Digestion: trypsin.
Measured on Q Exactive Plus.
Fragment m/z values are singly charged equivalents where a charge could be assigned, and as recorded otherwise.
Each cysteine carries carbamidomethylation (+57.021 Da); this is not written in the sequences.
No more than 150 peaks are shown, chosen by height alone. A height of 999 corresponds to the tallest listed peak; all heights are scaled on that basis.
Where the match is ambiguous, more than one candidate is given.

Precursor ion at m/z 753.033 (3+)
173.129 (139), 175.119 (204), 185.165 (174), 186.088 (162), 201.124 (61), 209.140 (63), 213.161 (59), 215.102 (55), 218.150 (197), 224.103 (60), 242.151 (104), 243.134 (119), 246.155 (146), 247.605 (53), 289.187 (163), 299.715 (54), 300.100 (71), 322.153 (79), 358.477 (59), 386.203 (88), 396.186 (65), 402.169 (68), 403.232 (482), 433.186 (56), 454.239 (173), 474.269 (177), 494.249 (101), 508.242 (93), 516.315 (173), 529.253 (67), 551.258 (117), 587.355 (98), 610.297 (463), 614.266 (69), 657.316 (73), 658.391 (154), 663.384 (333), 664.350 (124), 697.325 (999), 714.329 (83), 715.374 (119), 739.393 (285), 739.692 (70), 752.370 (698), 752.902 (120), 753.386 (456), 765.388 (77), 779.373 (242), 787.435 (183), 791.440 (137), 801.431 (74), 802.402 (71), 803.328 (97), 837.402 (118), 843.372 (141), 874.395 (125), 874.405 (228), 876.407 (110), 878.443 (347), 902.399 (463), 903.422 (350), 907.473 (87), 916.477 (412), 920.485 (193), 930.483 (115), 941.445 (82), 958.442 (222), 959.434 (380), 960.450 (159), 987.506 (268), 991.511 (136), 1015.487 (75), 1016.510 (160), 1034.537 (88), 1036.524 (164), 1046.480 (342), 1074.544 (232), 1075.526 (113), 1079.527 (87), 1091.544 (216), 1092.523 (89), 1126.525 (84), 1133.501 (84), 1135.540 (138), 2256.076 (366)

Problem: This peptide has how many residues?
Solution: Number of residues: 22.

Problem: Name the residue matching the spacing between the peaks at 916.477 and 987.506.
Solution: The separation is 71.029, consistent with alanine (A) at residue mass 71.037.

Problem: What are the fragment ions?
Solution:
mz,ion
175.119,y1
246.155,y2
587.355,y5
658.391,y6
787.435,y7
916.477,y8
987.506,y9
494.249,y9++
1074.544,y10
1079.527,y21++
213.161,b2
474.269,b5
739.393,b8
907.473,b10
454.239,b10++
1036.524,b11
529.253,y10-NH3++
185.165,a2

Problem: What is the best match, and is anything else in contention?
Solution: VLGFGHGAPAEM[+15.9949]SAEEALEVAR
Assignment confidence: 99%
Close rivals: none

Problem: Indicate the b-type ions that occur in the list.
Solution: b2, b5, b8, b10 and b11.